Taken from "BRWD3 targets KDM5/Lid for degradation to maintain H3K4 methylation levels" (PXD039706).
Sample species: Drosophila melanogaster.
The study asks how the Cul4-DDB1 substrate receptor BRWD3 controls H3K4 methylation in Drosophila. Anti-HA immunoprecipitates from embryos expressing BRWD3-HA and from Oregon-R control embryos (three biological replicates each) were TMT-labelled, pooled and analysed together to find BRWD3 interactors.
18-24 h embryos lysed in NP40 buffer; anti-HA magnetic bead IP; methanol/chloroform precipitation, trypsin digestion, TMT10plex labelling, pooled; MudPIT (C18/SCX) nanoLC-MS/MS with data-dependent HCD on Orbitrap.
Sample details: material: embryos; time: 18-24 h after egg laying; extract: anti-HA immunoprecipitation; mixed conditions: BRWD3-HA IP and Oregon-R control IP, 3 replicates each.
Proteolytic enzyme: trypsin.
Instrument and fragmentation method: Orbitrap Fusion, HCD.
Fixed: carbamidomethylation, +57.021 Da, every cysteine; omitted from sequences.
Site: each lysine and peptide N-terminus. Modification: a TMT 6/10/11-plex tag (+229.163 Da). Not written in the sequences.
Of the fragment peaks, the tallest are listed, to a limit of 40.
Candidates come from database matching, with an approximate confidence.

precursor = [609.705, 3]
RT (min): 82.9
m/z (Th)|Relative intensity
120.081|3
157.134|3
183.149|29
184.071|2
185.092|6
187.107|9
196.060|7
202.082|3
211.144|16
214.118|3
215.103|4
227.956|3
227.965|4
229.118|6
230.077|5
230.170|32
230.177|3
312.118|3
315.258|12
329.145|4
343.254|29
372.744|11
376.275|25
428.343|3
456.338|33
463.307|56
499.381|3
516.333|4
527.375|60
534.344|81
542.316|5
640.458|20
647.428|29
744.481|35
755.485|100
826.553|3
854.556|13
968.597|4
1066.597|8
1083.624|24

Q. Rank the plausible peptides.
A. IIAIDVNDPLASK - firm

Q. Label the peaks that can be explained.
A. PL-CO internal 183.149; DV-CO internal 187.107; ND-CO internal 202.082; PL internal 211.144; VN internal 214.118; DV internal 215.103; ID internal 229.118; ND internal 230.077; whole tag 230.170; a1 315.258; DVN internal 329.145; b1 343.254; y5++ 372.744; y1 376.275; a2 428.343; b2 456.338; y2 463.307; a3 499.381; y3-H2O 516.333; b3 527.375; y3 534.344; b4 640.458; y4 647.428; y5 744.481; b5 755.485; b6 854.556; b7 968.597; b8-NH3 1066.597; b8 1083.624

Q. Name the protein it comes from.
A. Inorganic pyrophosphatase (Nurf-38, O77460), residues 206 to 218; it is shared, with other genes numbering 2.